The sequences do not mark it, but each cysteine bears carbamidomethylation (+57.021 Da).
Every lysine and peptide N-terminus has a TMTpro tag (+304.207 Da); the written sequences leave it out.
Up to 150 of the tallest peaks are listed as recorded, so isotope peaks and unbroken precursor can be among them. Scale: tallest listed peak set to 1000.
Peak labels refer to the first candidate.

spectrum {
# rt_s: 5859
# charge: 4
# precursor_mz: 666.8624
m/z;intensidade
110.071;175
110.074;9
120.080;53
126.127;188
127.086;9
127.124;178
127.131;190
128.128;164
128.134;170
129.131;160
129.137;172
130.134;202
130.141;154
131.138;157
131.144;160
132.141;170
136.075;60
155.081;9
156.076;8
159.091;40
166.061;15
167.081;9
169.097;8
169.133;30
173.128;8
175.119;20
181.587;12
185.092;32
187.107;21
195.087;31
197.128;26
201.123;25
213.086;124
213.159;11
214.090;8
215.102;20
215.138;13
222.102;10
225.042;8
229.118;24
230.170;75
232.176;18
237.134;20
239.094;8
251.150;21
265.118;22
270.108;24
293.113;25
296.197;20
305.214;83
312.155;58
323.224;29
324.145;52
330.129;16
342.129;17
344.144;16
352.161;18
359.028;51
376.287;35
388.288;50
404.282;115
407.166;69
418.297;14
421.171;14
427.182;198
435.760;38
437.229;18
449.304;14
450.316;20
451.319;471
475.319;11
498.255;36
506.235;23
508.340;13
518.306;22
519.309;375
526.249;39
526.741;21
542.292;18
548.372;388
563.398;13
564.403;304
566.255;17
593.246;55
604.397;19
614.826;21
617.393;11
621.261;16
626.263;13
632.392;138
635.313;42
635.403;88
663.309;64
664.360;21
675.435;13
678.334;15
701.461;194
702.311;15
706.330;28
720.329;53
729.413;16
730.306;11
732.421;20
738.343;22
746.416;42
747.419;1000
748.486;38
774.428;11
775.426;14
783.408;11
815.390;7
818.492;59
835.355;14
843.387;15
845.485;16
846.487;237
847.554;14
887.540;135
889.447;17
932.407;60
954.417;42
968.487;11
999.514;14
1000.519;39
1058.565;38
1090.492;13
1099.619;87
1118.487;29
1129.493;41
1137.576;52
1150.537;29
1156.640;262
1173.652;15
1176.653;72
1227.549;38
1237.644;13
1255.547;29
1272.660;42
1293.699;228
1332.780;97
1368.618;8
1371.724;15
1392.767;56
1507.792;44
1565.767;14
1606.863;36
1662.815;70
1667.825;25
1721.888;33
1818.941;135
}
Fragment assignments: y1 +K = 451.319 | y2 +L = 564.403 | y3 +H = 701.461 | y4 +W = 887.540 | y6 +PD = 1099.619 | y7 +G = 1156.640 | y8 +H = 1293.699 | y9 +V = 1392.767 | y10 +D = 1507.792 | y11 +V = 1606.863 | y12 +D = 1721.888 | y13 +P = 1818.941 | b1 +V = 404.282 | b2 +D = 519.309 | b3 +I = 632.392 | b4 +D = 747.419 | b5 +V = 846.487 | b7 +PD = 1058.565 | b9 +VD = 1272.660 | b10 +V = 1371.724 | b12^2 +HG = 783.408 | b14^2 +PD = 889.447 | y4-17^2 = 435.760 | b4-18 = 729.413 | a1 = 376.287 | a3 = 604.397 | a5 = 818.492 | int. GP-28 = 127.086 | int. GP = 155.081 | int. VP-28 = 169.133 | int. PD-28 = 185.092 | int. DV-28 = 187.107 | int. HG = 195.087 | int. VP = 197.128 | int. DI-28 = 201.123 | int. PD = 213.086 | int. DV = 215.102 | int. DI = 229.118 | int. VH = 237.134 | int. HL = 251.150 | int. GPD = 270.108 | int. DVP = 312.155 | int. WH = 324.145 | int. DVD = 330.129 | int. DID = 344.144 | int. DVH = 352.161 | int. HGPD = 407.166 | int. DVPD = 427.182 | int. WHL = 437.229 | int. PDVDV = 526.249 | int. PDVDVH = 663.309 | H immonium = 110.071 | W immonium = 159.091 | intact tag = 305.214 | tag reporter = 126.127 | tag reporter = 127.124 | tag reporter = 127.131 | tag reporter = 128.128 | tag reporter = 128.134 | tag reporter = 129.131 | tag reporter = 129.137 | tag reporter = 130.134 | tag reporter = 130.141 | tag reporter = 131.138 | tag reporter = 131.144 | tag reporter = 132.141 | int. PD 13C = 214.090
Plausible peptides:
#1 VDIDVPDVDVHGPDWHLK - 99%
Modified residues: only the fixed ones; Chemical formula: C109[13C]14H188N26[15N]4O35; Theoretical neutral mass: 2663.4204 Da; Mass error: +0.0 ppm; Share of listed intensity explained: 75%; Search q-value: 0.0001; Protein: AHNAK nucleoprotein (Ahnak, E9Q616)

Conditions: Organism: Mus musculus. Enzyme used for proteolysis: trypsin. Spectra from Orbitrap Fusion Lumos.